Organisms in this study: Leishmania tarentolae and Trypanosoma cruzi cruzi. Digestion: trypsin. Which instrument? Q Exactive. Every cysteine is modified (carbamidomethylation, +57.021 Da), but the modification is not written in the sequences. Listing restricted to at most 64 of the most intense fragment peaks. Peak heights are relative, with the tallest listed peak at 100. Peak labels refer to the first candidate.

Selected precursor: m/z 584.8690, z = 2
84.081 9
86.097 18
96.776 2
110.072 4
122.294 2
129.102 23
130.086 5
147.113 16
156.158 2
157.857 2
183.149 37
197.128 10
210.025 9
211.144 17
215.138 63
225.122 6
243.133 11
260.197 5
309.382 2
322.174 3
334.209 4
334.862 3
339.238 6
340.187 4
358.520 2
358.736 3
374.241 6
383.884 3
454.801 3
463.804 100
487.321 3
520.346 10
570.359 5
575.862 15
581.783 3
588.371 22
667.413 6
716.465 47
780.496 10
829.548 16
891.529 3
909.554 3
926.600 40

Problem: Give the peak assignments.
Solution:
147.113 y1 +K
260.197 y2 +I
374.241 y3 +N
487.321 y4 +I
588.371 y5 +T
716.465 y6 +K
358.736 y6^2+
829.548 y7 +I
926.600 y8 +P
463.804 y8^2+
520.346 y9^2+ +L
243.133 b2 +EL
340.187 b3 +P
129.102 y1-18
130.086 y1-17
570.359 y5-18
454.801 y8-18^2+
225.122 b2-18
322.174 b3-18
891.529 b8-18
215.138 a2
575.862 p-18^2+
183.149 internal LP-28
211.144 internal LP
339.238 internal PIK
667.413 internal PIKTIN
84.081 K-17 immonium
86.097 L/I immonium

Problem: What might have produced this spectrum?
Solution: ELPIKTINIK
Conf.: secure

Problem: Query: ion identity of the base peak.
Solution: m/z: 463.804 | Ion: y8^2+ | Description: the last 8 residues (PIKTINIK), charge 2+

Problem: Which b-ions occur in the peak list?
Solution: b2 and b3.

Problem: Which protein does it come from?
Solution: Uncharacterized protein (C3747_10g569, A0A2V2XEP6, Trypanosoma cruzi), residues 227 to 236; number of other genes with the same peptide: 2.

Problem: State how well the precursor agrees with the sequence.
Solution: Computed m/z 584.8686, giving +0.6 ppm error.